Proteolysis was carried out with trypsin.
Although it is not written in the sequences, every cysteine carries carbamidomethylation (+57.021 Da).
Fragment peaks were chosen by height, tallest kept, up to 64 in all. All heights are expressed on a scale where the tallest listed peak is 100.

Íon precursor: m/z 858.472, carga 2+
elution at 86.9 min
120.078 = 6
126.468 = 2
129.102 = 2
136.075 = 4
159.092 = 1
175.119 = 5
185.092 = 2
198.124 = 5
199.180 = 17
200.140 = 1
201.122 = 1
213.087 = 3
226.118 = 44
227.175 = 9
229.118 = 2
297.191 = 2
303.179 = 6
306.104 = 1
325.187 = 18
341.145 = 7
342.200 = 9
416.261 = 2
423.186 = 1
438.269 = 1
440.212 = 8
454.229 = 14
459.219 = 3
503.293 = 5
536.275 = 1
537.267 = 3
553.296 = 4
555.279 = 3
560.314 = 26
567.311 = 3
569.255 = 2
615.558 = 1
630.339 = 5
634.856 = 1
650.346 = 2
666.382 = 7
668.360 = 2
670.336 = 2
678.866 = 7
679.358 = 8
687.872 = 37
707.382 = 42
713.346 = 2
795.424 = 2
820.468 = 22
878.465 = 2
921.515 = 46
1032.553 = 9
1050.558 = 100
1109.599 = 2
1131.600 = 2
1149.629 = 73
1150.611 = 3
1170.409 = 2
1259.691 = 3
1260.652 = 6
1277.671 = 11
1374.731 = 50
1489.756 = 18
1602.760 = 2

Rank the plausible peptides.
ILDPQVETLFGSLGAR
Confidence in the match: 99%

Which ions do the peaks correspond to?
y1 = 175.119, y3 = 303.179, y4 = 416.261, y5 = 503.293, y6 = 560.314, y7 = 707.382, y8 = 820.468, y9 = 921.515, y10 = 1050.558, y11 = 1149.629, y12 = 1277.671, y13 = 1374.731, y13^2+ = 687.872, y14 = 1489.756, b2 = 227.175, b3 = 342.200, b5 = 567.311, b6 = 666.382, b7 = 795.424, y10-18 = 1032.553, y11-18 = 1131.600, y12-17 = 1260.652, y12-18^2+ = 630.339, y13-18^2+ = 678.866, y13-17^2+ = 679.358, b8-18 = 878.465, a2 = 199.180, int. DP-28 = 185.092, int. PQ-28 = 198.124, int. SL = 201.122, int. DP = 213.087, int. PQ = 226.118, int. LD = 229.118, int. PQV = 325.187, int. DPQ = 341.145, int. DPQV = 440.212, int. LDPQ = 454.229, int. PQVET = 555.279, int. PQVETL = 668.360

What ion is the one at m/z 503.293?
Ion: y5. m/z: 503.293. Corresponds to the last 5 residues (SLGAR), charge 1+.